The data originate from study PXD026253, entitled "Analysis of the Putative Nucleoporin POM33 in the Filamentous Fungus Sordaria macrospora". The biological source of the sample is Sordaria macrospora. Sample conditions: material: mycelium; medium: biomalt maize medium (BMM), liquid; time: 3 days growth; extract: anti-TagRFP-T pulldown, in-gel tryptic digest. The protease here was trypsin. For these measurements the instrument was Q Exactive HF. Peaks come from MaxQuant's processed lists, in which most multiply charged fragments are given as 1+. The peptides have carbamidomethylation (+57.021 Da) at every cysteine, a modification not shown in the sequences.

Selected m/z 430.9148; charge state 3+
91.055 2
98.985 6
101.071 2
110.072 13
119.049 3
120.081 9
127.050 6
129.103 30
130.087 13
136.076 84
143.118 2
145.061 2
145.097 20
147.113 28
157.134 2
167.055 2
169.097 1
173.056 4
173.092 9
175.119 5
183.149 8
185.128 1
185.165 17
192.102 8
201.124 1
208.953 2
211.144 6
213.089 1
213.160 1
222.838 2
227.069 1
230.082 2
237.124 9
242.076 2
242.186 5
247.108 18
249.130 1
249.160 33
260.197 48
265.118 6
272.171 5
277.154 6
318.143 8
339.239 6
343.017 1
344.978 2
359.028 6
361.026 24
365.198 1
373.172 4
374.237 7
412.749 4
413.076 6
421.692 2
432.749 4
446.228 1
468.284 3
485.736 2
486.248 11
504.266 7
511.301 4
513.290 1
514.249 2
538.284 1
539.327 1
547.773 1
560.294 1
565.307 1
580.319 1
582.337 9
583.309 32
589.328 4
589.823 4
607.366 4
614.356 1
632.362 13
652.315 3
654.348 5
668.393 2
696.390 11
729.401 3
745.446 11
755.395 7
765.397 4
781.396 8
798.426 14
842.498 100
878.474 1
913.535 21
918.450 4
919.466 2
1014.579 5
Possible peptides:
1. LYTAPLKEDIK [99%]
Modifications: none
Mass error: -0.4 ppm
Share of listed intensity explained: 68%
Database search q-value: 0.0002
Source protein: Methyltransferase (SMACR_09545, A0A8S8ZWZ3)
Neutral mass: 1289.723 Da
Order not fixed by the main ion series: E8-D9
Fragment assignments:
mz,ion
129.103,y1-H2O
130.087,y1-NH3
136.076,immonium Y
145.097,TA-CO internal
147.113,y1
169.097,AP internal
173.092,TA internal
183.149,PL-CO internal
211.144,PL internal
237.124,YT-CO internal
242.186,y2-H2O
247.108,YT-H2O internal
249.160,a2
260.197,y2
265.118,YT internal
277.154,b2
339.239,PLK internal
373.172,KED internal
412.749,y7-H2O 2+
468.284,PLKE internal
504.266,y4
580.319,y10-H2O 2+
583.309,PLKED internal
589.328,y10 2+
614.356,y5-H2O
632.362,y5
696.390,PLKEDI internal
745.446,y6
842.498,y7
913.535,y8
1014.579,y9